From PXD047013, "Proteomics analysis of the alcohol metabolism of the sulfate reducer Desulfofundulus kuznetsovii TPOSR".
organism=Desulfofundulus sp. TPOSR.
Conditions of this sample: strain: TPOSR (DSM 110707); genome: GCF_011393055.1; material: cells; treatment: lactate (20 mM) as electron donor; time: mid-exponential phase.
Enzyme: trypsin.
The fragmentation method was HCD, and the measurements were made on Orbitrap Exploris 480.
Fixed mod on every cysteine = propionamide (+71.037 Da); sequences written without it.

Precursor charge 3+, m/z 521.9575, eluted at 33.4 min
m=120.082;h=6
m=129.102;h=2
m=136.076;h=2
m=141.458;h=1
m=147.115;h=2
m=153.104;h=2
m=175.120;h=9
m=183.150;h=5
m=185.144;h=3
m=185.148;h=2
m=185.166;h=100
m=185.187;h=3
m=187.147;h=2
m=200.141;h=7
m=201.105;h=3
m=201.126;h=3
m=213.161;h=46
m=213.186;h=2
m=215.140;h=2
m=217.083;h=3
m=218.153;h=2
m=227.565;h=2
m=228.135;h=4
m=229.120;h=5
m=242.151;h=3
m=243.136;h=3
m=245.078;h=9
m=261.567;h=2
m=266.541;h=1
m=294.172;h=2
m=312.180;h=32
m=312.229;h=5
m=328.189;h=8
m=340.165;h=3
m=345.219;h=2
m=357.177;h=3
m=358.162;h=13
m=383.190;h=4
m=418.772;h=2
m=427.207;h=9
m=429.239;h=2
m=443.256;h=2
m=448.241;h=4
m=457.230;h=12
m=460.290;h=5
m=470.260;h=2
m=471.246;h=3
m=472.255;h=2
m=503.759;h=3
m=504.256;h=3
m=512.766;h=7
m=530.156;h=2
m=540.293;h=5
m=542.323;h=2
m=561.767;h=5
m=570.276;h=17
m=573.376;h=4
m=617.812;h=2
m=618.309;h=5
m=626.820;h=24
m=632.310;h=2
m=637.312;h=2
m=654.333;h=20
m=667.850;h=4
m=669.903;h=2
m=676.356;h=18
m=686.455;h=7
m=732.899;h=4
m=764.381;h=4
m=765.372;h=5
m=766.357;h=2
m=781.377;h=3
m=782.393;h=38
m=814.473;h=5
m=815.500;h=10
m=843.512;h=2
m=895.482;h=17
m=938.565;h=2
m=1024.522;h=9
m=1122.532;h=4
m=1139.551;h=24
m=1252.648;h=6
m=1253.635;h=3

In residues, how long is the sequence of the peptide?
It contains 13 residues.

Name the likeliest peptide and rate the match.
1. VIVLDEIQNLDHR, very high

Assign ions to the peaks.
175.120 [y1 +R], 312.180 [y2 +H], 427.207 [y3 +D], 540.293 [y4 +L], 654.333 [y5 +N], 782.393 [y6 +Q], 895.482 [y7 +I], 448.241 [y7++], 1024.522 [y8 +E], 512.766 [y8++], 1139.551 [y9 +D], 570.276 [y9++], 626.820 [y10++ +L], 676.356 [y11++ +V], 732.899 [y12++ +I], 213.161 [b2 +VI], 312.229 [b3 +V], 637.312 [y5-NH3], 764.381 [y6-H2O], 765.372 [y6-NH3], 383.190 [y6-NH3++], 503.759 [y8-H2O++], 504.256 [y8-NH3++], 1122.532 [y9-NH3], 561.767 [y9-NH3++], 617.812 [y10-H2O++], 618.309 [y10-NH3++], 185.166 [a2], 200.141 [int. NL-CO], 201.126 [int. LD-CO], 215.140 [int. EI-CO], 217.083 [int. DE-CO], 228.135 [int. NL], 229.120 [int. LD], 242.151 [int. IQ], 243.136 [int. EI], 245.078 [int. DE], 328.189 [int. VLD], 358.162 [int. LDE], 457.230 [int. VLDE], 471.246 [int. LDEI]

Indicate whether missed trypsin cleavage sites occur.
It has none.